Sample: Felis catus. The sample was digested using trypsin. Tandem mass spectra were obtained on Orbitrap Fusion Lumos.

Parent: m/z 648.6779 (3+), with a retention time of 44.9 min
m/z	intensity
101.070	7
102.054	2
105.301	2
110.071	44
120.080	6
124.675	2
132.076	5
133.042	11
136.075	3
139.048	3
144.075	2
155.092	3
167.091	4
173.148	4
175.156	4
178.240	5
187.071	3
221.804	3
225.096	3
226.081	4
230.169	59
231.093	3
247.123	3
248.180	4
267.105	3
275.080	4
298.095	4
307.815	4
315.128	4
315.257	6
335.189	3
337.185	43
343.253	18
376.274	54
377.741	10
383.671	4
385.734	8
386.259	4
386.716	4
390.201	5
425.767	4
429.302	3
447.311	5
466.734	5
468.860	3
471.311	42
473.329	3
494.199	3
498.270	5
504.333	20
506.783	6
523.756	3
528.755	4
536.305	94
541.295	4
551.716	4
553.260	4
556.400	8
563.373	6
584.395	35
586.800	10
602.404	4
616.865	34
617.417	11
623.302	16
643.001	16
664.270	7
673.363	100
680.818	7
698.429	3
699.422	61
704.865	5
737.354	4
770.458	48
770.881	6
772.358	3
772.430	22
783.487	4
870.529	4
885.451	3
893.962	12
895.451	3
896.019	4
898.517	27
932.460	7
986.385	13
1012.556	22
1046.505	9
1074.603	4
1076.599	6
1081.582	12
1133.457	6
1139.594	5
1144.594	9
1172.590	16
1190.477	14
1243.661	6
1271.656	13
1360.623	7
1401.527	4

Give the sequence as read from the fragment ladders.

With m/z 648.6779 and charge 3+, the precursor has a neutral mass of 1943.012 Da.

From a start of water plus a proton (19.018), the y ions read from the C-terminal end:
y1 376.274: +357.256 = K(+229.16)
y2 536.305: +160.031 = C(+57.02)
y3 673.363: +137.058 = H
y4 772.430: +99.067 = V
y5 932.460: +160.030 = C(+57.02)
y6 1046.505: +114.045 = N
y? 1360.623: +314.118 = a gap (could be Q + W, in either order)
Subtracting the last y ion from MH+: 583.40 = a stretch of undetermined residues

The b series goes from the N-terminus, and its starting value is a proton (1.007):
b1 343.253: +342.246 = L/I with the terminal +229.16
b2 471.311: +128.058 = Q
b3 584.395: +113.084 = L/I
b4 699.422: +115.027 = possibly D
b5 770.458: +71.036 = A
b6 898.517: +128.059 = Q
b7 1012.556: +114.039 = N
b8 1172.590: +160.034 = C(+57.02)
b9 1271.656: +99.066 = V
MH+ - H2O - last b ion: 654.35 = a stretch of undetermined residues

The steps fix [TMT6plex]-LQL{115.027}AQNC[Carbamidomethyl]VHC[Carbamidomethyl]K[TMT6plex], where a mass stands for residues that they leave open. Each L may be isoleucine.

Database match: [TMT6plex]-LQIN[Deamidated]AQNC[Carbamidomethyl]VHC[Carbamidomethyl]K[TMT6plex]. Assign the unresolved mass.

N[Deamidated] weighs 115.027, for the gap of 115.027.
Its calculated mass is 1943.012 Da, and the precursor gives 1943.012.

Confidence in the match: 99%
Peak identities: 376.274 is y1; 536.305 is y2; 673.363 is y3; 337.185 is y3²⁺; 772.430 is y4; 386.716 is y4²⁺; 932.460 is y5; 466.734 is y5²⁺; 1046.505 is y6; 523.756 is y6²⁺; 623.302 is y8²⁺; 1360.623 is y9; 680.818 is y9²⁺; 737.354 is y10²⁺; 343.253 is b1; 471.311 is b2; 584.395 is b3; 699.422 is b4; 770.458 is b5; 898.517 is b6; 1012.556 is b7; 1172.590 is b8; 1271.656 is b9; 704.865 is b10²⁺; 315.257 is a1; 556.400 is a3; 1144.594 is a8; 1243.661 is a9; 643.001 is p-NH3³⁺; 187.071 is N[Deamidated]A internal; 275.080 is NC[Carbamidomethyl] internal; 298.095 is HC[Carbamidomethyl] internal; 315.128 is N[Deamidated]AQ internal; 101.070 is Imm-Q; 110.071 is Imm-H; 133.042 is Imm-C(cam); 230.169 is whole tag